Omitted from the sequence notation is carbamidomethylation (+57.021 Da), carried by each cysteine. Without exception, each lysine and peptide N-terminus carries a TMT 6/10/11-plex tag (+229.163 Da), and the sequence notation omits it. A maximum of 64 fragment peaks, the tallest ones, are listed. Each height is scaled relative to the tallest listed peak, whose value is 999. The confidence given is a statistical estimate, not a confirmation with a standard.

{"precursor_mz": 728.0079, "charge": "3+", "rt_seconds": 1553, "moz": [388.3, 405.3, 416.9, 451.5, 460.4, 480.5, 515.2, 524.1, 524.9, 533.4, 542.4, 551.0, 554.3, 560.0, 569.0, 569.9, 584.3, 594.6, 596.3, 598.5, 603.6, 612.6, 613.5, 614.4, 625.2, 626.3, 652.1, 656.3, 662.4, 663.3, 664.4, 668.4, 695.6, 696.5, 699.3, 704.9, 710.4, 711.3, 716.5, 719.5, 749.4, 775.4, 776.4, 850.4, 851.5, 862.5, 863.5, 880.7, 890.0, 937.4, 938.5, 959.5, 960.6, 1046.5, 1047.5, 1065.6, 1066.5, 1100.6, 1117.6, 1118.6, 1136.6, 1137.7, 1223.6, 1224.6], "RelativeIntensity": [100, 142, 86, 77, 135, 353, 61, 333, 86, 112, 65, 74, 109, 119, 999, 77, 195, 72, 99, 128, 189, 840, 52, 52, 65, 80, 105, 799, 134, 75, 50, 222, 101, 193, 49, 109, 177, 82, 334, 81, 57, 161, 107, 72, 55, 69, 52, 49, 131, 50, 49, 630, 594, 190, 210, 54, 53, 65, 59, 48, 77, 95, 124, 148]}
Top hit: NCSASTSQASPSPCITER (prob. 0.99)
Elemental formula: C83[13C]4H145N26[15N]O34S2 | Theoretical neutral mass: 2180.9993 Da | Mass error: +1.2 ppm | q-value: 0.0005 | Protein match: Isoform 7 of ADP-ribosylation factor-like protein 6-interacting protein 4 (ARL6IP4, Q66PJ3-7) | Location: 35-52 | Residues whose order the peaks leave open: N1-A4, P13-I15, T16-R18
Ion assignments: 405.3 is y3 | 480.5 is y8++ | 524.1 is y9++ | 533.4 is b8++ | 569.0 is b9++ | 612.6 is b10++ | 614.4 is y11-H2O++ | 652.1 is b11-H2O++ | 662.4 is b4 | 663.3 is b4 iso1 | 695.6 is b12-H2O++ | 749.4 is b5 | 775.4 is y6 | 850.4 is b6 | 862.5 is y7 | 937.4 is b7 | 959.5 is y8 | 1046.5 is y9 | 1047.5 is b8-H2O | 1065.6 is b8 | 1117.6 is y10 | 1136.6 is b9 | 1223.6 is b10

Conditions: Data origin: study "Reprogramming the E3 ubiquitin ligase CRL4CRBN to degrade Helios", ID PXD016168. Biological source: Homo sapiens. The sample: run type: fraction series; strain: Jurkat; material: cells; health: T-cell acute lymphoblastic leukemia cell line; time: 4 hours; tmt channels: vehicle (DMSO) x3, ALV1 1 µM, ALV2 1 µM; fraction: 24. Enzyme used for proteolysis: trypsin. MS instrument: Orbitrap Fusion Lumos | fragmentation: CID. Fragment tolerance: 0.5 m/z.